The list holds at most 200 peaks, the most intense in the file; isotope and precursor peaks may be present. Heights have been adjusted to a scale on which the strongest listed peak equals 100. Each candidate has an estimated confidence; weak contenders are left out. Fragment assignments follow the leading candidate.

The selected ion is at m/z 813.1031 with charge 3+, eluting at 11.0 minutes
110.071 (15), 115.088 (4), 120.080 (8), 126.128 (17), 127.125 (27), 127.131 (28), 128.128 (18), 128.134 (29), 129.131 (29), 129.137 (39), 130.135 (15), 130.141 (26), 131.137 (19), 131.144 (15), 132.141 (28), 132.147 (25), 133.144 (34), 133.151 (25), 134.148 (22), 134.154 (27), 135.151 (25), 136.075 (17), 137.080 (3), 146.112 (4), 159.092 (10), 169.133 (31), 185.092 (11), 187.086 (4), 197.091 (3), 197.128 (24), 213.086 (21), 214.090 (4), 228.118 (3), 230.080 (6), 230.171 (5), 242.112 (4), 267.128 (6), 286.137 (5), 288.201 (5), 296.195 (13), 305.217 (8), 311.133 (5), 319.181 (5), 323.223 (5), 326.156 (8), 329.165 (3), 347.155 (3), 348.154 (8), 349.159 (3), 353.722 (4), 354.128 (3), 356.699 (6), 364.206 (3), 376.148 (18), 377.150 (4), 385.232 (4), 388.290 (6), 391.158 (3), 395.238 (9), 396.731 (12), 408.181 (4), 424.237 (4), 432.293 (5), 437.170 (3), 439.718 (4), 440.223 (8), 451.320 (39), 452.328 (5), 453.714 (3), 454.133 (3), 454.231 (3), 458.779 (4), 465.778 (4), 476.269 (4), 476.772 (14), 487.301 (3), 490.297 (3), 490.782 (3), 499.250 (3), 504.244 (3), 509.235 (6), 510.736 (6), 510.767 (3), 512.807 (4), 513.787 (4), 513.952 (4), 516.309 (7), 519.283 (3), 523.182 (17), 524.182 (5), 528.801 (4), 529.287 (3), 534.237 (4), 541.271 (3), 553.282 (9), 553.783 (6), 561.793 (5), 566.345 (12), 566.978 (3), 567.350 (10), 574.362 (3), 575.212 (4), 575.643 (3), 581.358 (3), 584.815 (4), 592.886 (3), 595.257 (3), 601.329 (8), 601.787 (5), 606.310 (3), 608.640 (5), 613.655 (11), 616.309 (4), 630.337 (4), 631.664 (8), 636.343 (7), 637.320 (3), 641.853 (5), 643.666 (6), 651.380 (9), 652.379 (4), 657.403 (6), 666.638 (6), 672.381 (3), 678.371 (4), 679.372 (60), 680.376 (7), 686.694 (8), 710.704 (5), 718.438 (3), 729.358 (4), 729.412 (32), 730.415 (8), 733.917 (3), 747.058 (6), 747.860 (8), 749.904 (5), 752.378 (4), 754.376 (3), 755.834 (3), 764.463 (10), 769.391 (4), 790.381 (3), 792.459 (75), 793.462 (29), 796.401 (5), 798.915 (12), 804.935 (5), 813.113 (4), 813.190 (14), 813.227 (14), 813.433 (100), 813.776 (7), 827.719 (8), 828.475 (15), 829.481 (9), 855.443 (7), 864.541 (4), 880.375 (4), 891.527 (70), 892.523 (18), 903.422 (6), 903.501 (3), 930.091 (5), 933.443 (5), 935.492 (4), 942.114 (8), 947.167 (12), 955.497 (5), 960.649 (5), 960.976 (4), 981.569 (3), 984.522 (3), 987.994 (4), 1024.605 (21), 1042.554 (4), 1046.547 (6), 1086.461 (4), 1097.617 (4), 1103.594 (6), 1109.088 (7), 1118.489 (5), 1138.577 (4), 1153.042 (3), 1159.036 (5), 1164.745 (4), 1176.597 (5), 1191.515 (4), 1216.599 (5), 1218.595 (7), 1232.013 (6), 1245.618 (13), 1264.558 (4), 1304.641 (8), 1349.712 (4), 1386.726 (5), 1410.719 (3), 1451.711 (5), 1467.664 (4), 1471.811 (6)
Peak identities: 451.320 (y1 +K[TMTpro]) | 566.345 (y2 +D) | 729.412 (y3 +Y) | 828.475 (y4 +V) | 1024.605 (y6 +PV) | 512.807 (y6++) | 516.309 (b2 +[TMTpro]-PN) | 679.372 (b3 +Y) | 792.459 (b4 +I) | 891.527 (b5 +V) | 1103.594 (b7 +PD) | 356.699 (y3-NH3++) | 1349.712 (b9-CH4SO) | 651.380 (a3) | 764.463 (a4) | 296.195 (internal PVV) | 376.148 (internal PDY) | 523.182 (internal PDYM[Oxidation]) | 136.075 (Imm-Y) | 126.128 (reporter ion) | 127.125 (reporter ion) | 127.131 (reporter ion) | 128.128 (reporter ion) | 128.134 (reporter ion) | 129.131 (reporter ion) | 129.137 (reporter ion) | 130.135 (reporter ion) | 130.141 (reporter ion) | 131.137 (reporter ion) | 131.144 (reporter ion) | 132.141 (reporter ion) | 132.147 (reporter ion) | 133.144 (reporter ion) | 133.151 (reporter ion) | 134.148 (reporter ion) | 134.154 (reporter ion) | 135.151 (reporter ion) | 137.080 (Imm-Y isotope) | 377.150 (internal PDY isotope) | 452.328 (y1 isotope) | 524.182 (internal PDYM[Oxidation] isotope) | 652.379 (a3 isotope) | 680.376 (b3 isotope) | 730.415 (y3 isotope) | 793.462 (b4 isotope) | 829.481 (y4 isotope) | 892.523 (b5 isotope)
Assignment: [TMTpro]-PNYIVPDYM[Oxidation]PVVYDK[TMTpro], probable
Theoretical neutral mass: 2436.2896 Da
Mass error: -0.9 ppm
Matched intensity: 51%
Bond coverage: 10 of 14
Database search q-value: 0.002
Source protein: Cytoplasmic dynein 1 heavy chain 1 (DYNC1H1, Q14204)
Observed mass: 2436.287 Da
Residues whose order the peaks leave open: P1-N2, P6-D7, Y8-M9, P10-V11

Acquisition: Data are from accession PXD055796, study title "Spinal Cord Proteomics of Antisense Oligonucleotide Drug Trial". Sample origin: Homo sapiens. Conditions of this sample: run type: fraction series; material: spinal cord tissue; extract: high-pH reversed-phase peptide fraction; fraction: 05. Digestion protease: trypsin. Recorded with HCD fragmentation (instrument: Orbitrap Astral).